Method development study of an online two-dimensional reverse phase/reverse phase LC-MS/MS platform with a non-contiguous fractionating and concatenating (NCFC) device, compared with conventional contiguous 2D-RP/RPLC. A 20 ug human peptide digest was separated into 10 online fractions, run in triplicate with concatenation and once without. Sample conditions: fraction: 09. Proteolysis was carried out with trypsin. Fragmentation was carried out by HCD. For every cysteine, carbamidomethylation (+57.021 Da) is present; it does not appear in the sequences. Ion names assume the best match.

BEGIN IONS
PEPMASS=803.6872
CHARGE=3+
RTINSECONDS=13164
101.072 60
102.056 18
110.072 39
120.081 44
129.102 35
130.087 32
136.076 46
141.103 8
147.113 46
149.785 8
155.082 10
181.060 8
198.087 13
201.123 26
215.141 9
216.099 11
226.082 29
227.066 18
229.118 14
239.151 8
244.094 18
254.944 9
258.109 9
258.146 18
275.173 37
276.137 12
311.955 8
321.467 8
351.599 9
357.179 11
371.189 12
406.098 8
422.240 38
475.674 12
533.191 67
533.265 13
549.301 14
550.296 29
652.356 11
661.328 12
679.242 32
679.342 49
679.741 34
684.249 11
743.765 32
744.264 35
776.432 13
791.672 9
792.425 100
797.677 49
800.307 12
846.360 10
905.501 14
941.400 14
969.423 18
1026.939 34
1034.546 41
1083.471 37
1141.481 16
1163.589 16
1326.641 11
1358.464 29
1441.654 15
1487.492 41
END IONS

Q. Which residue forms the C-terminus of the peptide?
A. Lysine, K.

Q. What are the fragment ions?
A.
y1 +K 147.11
y2 +Q 275.17
y3 +F 422.24
y4 +Q 550.30
y5 +E 679.34
y6 +L 792.43
y7 +I 905.50
y8 +E 1034.55
y9 +E 1163.59
y10 +Y 1326.64
y15++ 969.42
y16++ +D 1026.94
y17++ +L 1083.47
b2 +QD 244.09
b3 +L 357.18
y1-H2O 129.10
y1-NH3 130.09
y2-NH3 258.15
y4-NH3 533.27
y5-H2O 661.33
b2-H2O 226.08
b2-NH3 227.07
b6-H2O 684.25
b8-H2O++ 475.67
b9-H2O++ 533.19
b11-NH3 1358.46
b11-H2O++ 679.24
b11-NH3++ 679.74
b12-NH3 1487.49
b12-H2O++ 743.77
b12-NH3++ 744.26
b13-H2O++ 800.31
a1 101.07
a2 216.10
precursor-H2O+++ 797.68
DL-CO internal 201.12
DL internal 229.12
EQ internal 258.11
QF internal 276.14
LEQ internal 371.19
E immonium 102.06
H immonium 110.07
F immonium 120.08
Y immonium 136.08

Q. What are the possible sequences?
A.
  QDLDDDEHDYEEILEQFQK | very strong

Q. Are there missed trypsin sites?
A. It has none.

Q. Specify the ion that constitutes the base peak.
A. The peak at m/z 792.425 is assigned to y6, which represents the last 6 residues (LEQFQK), charge 1+.

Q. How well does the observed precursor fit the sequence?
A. Expected m/z 803.6837; deviation +4.4 ppm.

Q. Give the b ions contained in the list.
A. b2 and b3.